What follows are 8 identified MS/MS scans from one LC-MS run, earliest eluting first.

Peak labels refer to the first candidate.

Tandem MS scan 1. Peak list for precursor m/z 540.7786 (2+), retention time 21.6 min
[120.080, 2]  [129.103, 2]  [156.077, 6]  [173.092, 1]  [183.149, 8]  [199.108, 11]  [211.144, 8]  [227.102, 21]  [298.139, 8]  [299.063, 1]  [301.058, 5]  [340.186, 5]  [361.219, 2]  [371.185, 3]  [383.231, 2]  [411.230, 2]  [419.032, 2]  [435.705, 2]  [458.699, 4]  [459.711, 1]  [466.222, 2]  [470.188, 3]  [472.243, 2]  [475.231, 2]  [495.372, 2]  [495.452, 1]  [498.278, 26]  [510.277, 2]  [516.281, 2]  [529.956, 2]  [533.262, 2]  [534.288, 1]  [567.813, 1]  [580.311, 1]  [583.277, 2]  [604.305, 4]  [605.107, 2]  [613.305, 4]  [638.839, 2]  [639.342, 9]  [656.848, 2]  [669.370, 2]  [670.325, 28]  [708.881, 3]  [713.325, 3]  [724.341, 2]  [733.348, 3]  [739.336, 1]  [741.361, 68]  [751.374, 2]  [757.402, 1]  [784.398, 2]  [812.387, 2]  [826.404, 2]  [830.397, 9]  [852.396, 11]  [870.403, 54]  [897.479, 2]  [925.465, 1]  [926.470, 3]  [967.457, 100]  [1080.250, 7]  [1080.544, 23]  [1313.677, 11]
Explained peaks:
| m/z | ion |
|---|---|
| 156.077 | y(1) |
| 498.278 | y(4) |
| 613.305 | y(5) |
| 670.325 | y(6) |
| 741.361 | y(7) |
| 371.185 | y(7)^2+ |
| 870.403 | y(8) |
| 435.705 | y(8)^2+ |
| 967.457 | y(9) |
| 211.144 | b(2) |
| 340.186 | b(3) |
| 583.277 | b(6) |
| 826.404 | b(8) |
| 925.465 | b(9) |
| 724.341 | y(7)-NH3 |
| 852.396 | y(8)-H2O |
| 475.231 | y(9)-H2O^2+ |
| 183.149 | a(2) |
| 897.479 | a(9) |
| 1080.544 | parent |
| 199.108 | internal PE-CO |
| 227.102 | internal PE |
| 298.139 | internal PEA |
| 470.188 | internal PEAGD |
Plausible peptides:
* LPEAGDSRVH (near certain)
Modifications: none | Calculated monoisotopic mass: 1079.5360 Da | Bond coverage: 8 of 9

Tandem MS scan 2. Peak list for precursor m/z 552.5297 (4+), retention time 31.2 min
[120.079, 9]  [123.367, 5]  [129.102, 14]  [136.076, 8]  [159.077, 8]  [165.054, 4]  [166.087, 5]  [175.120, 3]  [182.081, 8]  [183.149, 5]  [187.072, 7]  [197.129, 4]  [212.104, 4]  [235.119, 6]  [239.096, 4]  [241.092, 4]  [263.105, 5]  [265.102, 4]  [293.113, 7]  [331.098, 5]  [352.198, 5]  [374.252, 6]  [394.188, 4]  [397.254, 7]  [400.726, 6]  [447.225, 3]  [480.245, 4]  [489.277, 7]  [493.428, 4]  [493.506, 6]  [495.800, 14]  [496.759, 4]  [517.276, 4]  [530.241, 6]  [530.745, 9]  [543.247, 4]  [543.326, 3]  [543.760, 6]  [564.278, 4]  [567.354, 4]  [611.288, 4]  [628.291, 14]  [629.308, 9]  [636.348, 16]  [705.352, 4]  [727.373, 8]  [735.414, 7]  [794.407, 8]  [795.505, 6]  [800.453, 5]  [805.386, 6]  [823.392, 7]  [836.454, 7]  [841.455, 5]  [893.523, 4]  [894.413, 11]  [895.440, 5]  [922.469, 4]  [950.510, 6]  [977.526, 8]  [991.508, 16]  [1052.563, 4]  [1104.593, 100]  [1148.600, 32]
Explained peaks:
| m/z | ion |
|---|---|
| 175.120 | y(1) |
| 374.252 | y(3) |
| 489.277 | y(4) |
| 636.348 | y(5) |
| 735.414 | y(6) |
| 836.454 | y(7) |
| 950.510 | y(8) |
| 1148.600 | y(10) |
| 705.352 | y(12)^2+ |
| 187.072 | b(2) |
| 727.373 | b(7) |
| 530.241 | b(10)^2+ |
| 629.308 | b(12)^2+ |
| 517.276 | y(9)-H2O^2+ |
| 611.288 | b(6)-NH3 |
| 159.077 | a(2) |
| 120.079 | imm. F |
Plausible peptides:
* DAAKNQVAM[Oxidation]NPTNTVFDAKR (near certain)
Modifications: oxidation on M9 | Calculated monoisotopic mass: 2206.0801 Da | Bond coverage: 11 of 19

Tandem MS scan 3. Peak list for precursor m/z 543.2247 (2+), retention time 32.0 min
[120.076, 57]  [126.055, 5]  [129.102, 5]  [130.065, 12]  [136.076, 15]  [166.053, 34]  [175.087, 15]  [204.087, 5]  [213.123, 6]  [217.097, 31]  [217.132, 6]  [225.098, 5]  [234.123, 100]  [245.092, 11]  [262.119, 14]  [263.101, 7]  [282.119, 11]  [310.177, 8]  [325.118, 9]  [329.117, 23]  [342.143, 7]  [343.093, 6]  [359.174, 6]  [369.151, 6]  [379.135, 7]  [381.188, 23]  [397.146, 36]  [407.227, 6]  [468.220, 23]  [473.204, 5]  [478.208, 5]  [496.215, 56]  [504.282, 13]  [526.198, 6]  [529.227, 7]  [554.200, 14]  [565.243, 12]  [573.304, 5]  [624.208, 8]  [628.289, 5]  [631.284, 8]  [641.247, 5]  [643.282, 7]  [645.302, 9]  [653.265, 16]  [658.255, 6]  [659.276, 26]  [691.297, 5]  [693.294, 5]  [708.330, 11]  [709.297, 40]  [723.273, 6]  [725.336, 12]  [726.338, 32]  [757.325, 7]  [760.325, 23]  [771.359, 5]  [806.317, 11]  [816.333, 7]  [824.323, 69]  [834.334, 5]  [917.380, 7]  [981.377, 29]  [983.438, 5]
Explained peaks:
| m/z | ion |
|---|---|
| 166.053 | y(1) |
| 329.117 | y(2) |
| 565.243 | y(4) |
| 709.297 | y(6) |
| 824.323 | y(7) |
| 262.119 | b(2) |
| 658.255 | b(6) |
| 757.325 | b(7) |
| 645.302 | y(6)-CH4SO |
| 760.325 | y(7)-CH4SO |
| 806.317 | y(7)-H2O |
| 245.092 | b(2)-NH3 |
| 234.123 | a(2) |
| 282.119 | internal GSH |
| 381.188 | internal GSHV |
| 397.146 | internal DGSH |
| 136.076 | imm. Y |
Plausible peptides:
* NFDGSHVYM[Oxidation] (near certain)
Modifications: oxidation on M9 | Calculated monoisotopic mass: 1084.4284 Da | Bond coverage: 6 of 8

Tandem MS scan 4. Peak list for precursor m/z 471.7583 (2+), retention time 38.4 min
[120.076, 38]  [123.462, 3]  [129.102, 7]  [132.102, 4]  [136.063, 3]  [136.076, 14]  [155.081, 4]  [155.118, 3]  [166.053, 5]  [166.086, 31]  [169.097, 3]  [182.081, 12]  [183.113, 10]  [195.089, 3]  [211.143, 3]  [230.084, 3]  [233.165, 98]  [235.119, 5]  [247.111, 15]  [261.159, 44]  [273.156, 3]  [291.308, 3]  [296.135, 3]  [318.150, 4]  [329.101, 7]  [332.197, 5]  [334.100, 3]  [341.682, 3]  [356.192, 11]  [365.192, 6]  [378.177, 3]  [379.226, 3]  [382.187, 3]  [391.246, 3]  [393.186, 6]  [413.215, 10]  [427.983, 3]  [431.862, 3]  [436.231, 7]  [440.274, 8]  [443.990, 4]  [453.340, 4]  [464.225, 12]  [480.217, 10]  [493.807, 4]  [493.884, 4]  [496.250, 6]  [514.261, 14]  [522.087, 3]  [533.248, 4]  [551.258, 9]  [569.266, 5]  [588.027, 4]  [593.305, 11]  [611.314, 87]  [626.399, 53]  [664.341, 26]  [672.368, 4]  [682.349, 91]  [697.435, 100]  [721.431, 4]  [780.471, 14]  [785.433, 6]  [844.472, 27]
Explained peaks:
| m/z | ion |
|---|---|
| 132.102 | y(1) |
| 356.192 | y(3) |
| 413.215 | y(4) |
| 514.261 | y(5) |
| 611.314 | y(6) |
| 682.349 | y(7) |
| 341.682 | y(7)^2+ |
| 261.159 | b(2) |
| 332.197 | b(3) |
| 496.250 | y(5)-H2O |
| 593.305 | y(6)-H2O |
| 664.341 | y(7)-H2O |
| 233.165 | a(2) |
| 169.097 | internal AP |
| 195.089 | internal GH |
| 296.135 | internal TGH |
| 393.186 | internal PTGH |
| 480.217 | internal PTGHS |
Plausible peptides:
* FIAPTGHSL (very likely)
Modifications: none | Calculated monoisotopic mass: 941.4971 Da | Bond coverage: 6 of 8

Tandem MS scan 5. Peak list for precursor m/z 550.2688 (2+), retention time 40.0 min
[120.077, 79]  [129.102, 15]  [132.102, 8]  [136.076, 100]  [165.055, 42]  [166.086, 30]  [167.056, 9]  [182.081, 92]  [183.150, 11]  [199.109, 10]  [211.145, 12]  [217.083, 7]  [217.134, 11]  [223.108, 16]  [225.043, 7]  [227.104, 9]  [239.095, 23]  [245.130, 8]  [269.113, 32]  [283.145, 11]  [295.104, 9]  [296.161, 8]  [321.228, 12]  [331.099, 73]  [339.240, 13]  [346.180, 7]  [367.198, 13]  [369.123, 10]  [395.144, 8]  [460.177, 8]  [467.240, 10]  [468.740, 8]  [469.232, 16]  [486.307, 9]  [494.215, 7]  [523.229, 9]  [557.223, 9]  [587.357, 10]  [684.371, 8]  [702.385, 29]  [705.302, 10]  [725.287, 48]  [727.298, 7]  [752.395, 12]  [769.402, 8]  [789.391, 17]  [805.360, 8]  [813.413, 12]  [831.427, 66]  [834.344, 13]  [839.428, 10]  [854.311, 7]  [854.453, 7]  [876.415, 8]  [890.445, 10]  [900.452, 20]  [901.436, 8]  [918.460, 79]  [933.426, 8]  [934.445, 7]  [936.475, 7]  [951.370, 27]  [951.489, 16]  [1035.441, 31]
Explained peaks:
| m/z | ion |
|---|---|
| 182.081 | y(1) |
| 269.113 | y(2) |
| 339.240 | b(3) |
| 486.307 | b(4) |
| 587.357 | b(5) |
| 702.385 | b(6) |
| 831.427 | b(7) |
| 918.460 | b(8) |
| 321.228 | b(3)-H2O |
| 684.371 | b(6)-H2O |
| 813.413 | b(7)-H2O |
| 900.452 | b(8)-H2O |
| 901.436 | b(8)-NH3 |
| 136.076 | imm. Y |
Plausible peptides:
* KPIFTDESY (near certain)
Modifications: none | Calculated monoisotopic mass: 1098.5233 Da | Bond coverage: 6 of 8

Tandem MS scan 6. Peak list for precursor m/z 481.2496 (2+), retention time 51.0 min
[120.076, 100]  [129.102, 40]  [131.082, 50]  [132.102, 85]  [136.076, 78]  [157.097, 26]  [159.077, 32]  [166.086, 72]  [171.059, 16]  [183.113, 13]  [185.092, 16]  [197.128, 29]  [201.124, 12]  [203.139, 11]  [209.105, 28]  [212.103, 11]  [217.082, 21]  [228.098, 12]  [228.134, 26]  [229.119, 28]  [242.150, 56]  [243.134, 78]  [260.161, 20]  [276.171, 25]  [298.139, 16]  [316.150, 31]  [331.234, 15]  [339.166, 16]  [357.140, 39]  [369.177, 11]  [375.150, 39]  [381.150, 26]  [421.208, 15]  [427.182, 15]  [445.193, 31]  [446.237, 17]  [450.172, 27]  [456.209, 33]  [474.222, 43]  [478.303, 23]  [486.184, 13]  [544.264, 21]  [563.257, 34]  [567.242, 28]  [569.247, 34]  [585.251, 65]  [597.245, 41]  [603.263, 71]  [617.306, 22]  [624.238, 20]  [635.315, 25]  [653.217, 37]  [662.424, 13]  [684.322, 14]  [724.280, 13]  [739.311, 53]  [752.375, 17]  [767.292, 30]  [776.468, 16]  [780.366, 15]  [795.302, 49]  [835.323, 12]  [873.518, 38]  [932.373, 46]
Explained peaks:
| m/z | ion |
|---|---|
| 132.102 | y(1) |
| 260.161 | y(2) |
| 159.077 | b(2) |
| 375.150 | b(4) |
| 474.222 | b(5) |
| 603.263 | b(6) |
| 242.150 | y(2)-H2O |
| 243.134 | y(2)-NH3 |
| 228.098 | b(3)-H2O |
| 357.140 | b(4)-H2O |
| 456.209 | b(5)-H2O |
| 585.251 | b(6)-H2O |
| 684.322 | b(7)-H2O |
| 131.082 | a(2) |
| 298.139 | internal SEV-H2O |
| 316.150 | internal SEV |
| 445.193 | internal SEVE |
Plausible peptides:
* SASEVEVQL (near certain)
Modifications: none | Calculated monoisotopic mass: 960.4764 Da | Bond coverage: 6 of 8
Likely interfering peptide: SPNAIFKAL, 2+, precursor 480.78. Ions: b(2) 185.092, y(2) 203.139, y(3) 331.234, y(4) 478.303, y(6) 662.424, y(7) 776.468, y(8) 873.518

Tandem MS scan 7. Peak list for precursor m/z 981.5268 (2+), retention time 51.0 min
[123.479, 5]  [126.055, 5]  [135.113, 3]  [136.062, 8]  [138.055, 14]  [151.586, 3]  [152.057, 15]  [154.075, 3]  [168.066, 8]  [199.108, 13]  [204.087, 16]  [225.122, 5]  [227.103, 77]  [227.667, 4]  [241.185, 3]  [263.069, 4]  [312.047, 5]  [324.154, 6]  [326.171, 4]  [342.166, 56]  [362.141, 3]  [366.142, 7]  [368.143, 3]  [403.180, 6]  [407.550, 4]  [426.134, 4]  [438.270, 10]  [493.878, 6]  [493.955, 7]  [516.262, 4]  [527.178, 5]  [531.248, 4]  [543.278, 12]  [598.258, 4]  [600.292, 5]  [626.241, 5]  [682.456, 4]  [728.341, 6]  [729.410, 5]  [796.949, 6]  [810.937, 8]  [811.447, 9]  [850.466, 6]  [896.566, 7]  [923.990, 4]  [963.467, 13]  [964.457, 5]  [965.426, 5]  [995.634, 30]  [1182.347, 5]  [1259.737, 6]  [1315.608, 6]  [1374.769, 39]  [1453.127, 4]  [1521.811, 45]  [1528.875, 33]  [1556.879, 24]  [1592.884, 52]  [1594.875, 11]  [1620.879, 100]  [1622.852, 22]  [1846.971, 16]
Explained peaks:
| m/z | ion |
|---|---|
| 342.166 | y(3) |
| 896.566 | b(8) |
| 995.634 | b(9) |
| 1259.737 | b(11) |
| 1374.769 | b(12) |
| 1521.811 | b(13) |
| 1620.879 | b(14) |
| 810.937 | b(14)^2+ |
| 1846.971 | b(16) |
| 923.990 | b(16)^2+ |
| 227.103 | y(2)-H2O |
| 324.154 | y(3)-H2O |
| 1556.879 | b(14)-CH4SO |
| 850.466 | b(15)-H2O^2+ |
| 1592.884 | a(14) |
| 263.069 | internal DM[Oxidation] |
| 326.171 | internal VPE |
| 362.141 | internal DM[Oxidation]V |
| 426.134 | internal YDM[Oxidation] |
| 527.178 | internal TYDM[Oxidation] |
Plausible peptides:
* LRKGINTLVTYDM[Oxidation]VPEP (very likely)
Modifications: oxidation on M13 | Calculated monoisotopic mass: 1961.0292 Da | Bond coverage: 7 of 16

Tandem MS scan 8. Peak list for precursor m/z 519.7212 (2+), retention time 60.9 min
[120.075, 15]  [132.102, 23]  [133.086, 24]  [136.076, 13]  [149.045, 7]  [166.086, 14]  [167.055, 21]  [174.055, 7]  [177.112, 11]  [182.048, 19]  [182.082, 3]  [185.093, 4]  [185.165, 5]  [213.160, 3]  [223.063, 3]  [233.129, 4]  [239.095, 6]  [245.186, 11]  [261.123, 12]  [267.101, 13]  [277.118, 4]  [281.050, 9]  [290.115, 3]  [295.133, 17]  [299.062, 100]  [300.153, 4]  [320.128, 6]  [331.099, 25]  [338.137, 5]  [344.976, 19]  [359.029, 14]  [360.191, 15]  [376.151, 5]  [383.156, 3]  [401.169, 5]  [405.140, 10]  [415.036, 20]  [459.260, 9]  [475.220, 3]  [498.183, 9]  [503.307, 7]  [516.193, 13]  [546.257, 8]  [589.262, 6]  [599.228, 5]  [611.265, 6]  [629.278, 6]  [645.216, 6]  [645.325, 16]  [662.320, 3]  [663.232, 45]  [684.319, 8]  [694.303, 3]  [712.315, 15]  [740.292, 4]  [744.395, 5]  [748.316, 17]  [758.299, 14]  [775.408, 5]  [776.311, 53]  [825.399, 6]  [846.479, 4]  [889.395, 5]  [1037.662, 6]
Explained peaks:
| m/z | ion |
|---|---|
| 166.086 | y(1) |
| 295.133 | y(2) |
| 516.193 | b(5) |
| 629.278 | b(6) |
| 277.118 | y(2)-H2O |
| 498.183 | b(5)-H2O |
| 611.265 | b(6)-H2O |
| 185.093 | a(2) |
Plausible peptides:
* DPSESIDEF (very likely)
Modifications: none | Calculated monoisotopic mass: 1037.4189 Da | Bond coverage: 4 of 8

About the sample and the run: organism=Homo sapiens. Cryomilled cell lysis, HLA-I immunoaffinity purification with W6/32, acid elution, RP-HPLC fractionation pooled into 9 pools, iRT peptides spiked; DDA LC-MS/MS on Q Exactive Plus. Experimental condition: strain: C1R.B*35:01; material: B-lymphoblastoid cells; genotype: transfected with HLA-B*35:01; treatment: uninfected; extract: HLA class I peptides immunopurified with W6/32 antibody; fraction: pool 6. Take into account that no protease digestion was applied to these peptides.